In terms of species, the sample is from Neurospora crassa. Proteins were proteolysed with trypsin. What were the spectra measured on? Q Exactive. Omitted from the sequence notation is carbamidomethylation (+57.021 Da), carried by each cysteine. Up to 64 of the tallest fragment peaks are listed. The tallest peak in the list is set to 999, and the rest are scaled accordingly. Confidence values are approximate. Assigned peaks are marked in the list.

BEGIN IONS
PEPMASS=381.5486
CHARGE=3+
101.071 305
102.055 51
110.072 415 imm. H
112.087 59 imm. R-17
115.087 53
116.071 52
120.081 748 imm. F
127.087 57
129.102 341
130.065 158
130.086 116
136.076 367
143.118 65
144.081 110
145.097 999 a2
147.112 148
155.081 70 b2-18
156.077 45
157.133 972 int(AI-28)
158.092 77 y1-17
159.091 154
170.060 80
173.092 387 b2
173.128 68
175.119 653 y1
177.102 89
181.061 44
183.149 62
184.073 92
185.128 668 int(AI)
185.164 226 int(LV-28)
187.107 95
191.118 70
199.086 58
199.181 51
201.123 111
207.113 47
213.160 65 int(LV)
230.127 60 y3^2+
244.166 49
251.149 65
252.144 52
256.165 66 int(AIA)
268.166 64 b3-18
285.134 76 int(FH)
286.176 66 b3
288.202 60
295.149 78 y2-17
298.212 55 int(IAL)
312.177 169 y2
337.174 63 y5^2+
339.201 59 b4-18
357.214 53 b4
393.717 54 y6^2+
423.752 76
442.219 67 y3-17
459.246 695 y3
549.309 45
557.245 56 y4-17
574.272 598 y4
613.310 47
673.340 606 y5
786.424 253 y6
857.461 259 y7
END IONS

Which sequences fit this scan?
TAIALVDFHR
Conf.: firm, 99%
Other candidates: -

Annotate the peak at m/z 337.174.
Peak m/z 337.174 -> y5^2+: the last 5 residues (VDFHR), charge 2+.